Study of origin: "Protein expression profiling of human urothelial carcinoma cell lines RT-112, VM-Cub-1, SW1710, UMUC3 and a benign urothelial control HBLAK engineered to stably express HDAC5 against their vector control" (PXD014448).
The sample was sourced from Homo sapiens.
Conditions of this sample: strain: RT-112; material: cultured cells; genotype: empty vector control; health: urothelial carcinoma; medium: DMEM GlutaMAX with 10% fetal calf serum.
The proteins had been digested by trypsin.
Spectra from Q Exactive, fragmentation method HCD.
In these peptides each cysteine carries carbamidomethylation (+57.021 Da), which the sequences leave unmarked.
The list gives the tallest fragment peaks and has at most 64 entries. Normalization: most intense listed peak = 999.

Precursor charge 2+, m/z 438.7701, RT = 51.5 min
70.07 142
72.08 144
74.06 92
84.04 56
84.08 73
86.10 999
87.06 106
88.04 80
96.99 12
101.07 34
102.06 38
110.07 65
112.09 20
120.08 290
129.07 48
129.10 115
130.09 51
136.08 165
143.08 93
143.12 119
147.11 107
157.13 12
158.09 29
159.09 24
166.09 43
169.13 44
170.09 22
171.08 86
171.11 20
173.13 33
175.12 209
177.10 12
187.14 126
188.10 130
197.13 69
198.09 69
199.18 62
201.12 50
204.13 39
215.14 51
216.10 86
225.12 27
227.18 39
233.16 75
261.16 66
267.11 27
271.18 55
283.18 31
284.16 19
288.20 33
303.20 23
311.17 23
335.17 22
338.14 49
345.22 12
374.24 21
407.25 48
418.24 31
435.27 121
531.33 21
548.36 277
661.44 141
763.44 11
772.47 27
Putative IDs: {"NTILFLR": "highly likely"}
Share of listed intensity explained: 62%
Cleavages seen: 5 of 6
Neutral mass: 875.526 Da
Ions assigned:
mz,ion
175.12,y1
288.20,y2
435.27,y3
548.36,y4
661.44,y5
216.10,b2
158.09,y1-NH3
271.18,y2-NH3
418.24,y3-NH3
531.33,y4-NH3
198.09,b2-H2O
311.17,b3-H2O
87.06,a1
188.10,a2
187.14,internal TI-CO
197.13,internal TI-H2O
199.18,internal IL-CO
215.14,internal TI
227.18,internal IL
233.16,internal LF-CO
261.16,internal LF
374.24,internal ILF
74.06,imm T
86.10,imm L/I
112.09,imm R-NH3
120.08,imm F